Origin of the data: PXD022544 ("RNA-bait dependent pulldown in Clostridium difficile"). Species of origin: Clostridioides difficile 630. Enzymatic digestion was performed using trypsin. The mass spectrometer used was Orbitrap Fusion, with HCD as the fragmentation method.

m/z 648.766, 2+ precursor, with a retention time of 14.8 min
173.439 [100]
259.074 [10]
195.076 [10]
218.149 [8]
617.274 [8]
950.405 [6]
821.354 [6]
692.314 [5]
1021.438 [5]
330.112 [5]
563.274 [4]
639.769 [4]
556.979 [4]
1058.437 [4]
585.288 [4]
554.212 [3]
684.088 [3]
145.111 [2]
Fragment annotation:
y2+: 218.15
b2-NH3+: 259.07
b3-NH3+: 330.11
y5+: 563.27
p-H2O++: 639.77
y6+: 692.31
y7+: 821.35
y8+: 950.41
y9+: 1021.44
Sequence: QM[Oxidation]AEEETDEAK (very high)
Modified residues: oxidation on M2; Calculated monoisotopic mass: 1295.5187 Da; Order not shown by the fragments: Q1-M2, T7-E9, A10-K11